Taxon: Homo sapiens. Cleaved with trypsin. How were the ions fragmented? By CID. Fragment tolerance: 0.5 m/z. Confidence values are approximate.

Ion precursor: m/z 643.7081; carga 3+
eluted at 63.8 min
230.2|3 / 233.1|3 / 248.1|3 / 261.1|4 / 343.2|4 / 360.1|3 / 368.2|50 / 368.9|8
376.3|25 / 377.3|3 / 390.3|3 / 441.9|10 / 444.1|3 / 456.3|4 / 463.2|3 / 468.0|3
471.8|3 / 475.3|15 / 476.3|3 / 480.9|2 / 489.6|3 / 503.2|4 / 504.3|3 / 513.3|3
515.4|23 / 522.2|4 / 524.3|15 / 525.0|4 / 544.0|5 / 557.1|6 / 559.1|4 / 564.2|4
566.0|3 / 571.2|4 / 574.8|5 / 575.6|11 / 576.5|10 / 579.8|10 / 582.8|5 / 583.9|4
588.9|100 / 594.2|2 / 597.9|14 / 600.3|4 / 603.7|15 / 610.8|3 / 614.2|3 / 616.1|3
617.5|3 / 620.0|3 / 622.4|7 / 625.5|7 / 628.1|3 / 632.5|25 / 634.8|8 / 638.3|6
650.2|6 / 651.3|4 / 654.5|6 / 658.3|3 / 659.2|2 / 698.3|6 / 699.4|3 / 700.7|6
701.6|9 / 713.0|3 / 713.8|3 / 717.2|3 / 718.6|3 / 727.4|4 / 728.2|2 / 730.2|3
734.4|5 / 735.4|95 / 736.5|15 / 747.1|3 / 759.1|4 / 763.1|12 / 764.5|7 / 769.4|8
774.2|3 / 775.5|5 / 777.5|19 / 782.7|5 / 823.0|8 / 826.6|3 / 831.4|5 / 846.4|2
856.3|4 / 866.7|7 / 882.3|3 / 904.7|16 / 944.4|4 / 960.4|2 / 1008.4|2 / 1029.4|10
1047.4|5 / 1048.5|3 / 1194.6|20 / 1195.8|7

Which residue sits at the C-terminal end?
Lysine, K.

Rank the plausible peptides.
(tmt)-TILTTSNSFPYVK(tmt)
Posterior probability: 99%

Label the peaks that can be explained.
368.2 is y4²⁺, 376.3 is y1, 377.3 is y1 13C, 441.9 is y5²⁺, 475.3 is y2, 476.3 is y2 13C, 515.4 is b8-H2O²⁺, 524.3 is b8²⁺, 588.9 is b9-H2O²⁺, 597.9 is b9²⁺, 658.3 is b4, 735.4 is y4, 736.5 is y4 13C, 777.5 is b12²⁺, 846.4 is b6, 960.4 is b7, 1194.6 is b9